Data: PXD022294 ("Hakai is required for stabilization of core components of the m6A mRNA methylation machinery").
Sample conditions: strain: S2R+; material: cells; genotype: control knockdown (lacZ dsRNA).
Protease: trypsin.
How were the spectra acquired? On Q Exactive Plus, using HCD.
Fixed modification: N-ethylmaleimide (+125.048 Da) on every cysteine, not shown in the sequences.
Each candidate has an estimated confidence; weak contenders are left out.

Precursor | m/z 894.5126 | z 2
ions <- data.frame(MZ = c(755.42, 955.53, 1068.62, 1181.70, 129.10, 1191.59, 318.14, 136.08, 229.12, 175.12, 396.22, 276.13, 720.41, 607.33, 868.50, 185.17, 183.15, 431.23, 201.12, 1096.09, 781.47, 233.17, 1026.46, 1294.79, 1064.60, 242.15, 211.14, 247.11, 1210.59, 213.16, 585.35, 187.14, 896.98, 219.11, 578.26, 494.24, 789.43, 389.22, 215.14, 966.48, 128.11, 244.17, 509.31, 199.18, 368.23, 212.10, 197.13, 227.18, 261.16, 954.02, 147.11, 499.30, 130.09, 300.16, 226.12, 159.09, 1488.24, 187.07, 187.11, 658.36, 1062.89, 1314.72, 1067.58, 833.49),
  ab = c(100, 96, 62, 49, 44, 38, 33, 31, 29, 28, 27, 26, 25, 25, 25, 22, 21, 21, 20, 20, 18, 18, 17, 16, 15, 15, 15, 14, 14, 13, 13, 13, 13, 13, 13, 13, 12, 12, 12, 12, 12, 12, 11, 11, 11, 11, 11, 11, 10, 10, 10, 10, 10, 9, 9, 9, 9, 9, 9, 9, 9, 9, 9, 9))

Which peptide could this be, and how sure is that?
AFFQLLISLPAQVANR, probability 0.99

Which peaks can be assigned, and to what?
755.42 [y7]; 955.53 [y9]; 1068.62 [y10]; 1181.70 [y11]; 175.12 [y1]; 396.22 [PAQV internal]; 720.41 [b6]; 607.33 [b5]; 868.50 [y8]; 1294.79 [y12]; 219.11 [b2]; 494.24 [b4]; 389.22 [FQL internal]; 658.36 [y6]; 833.49 [b7]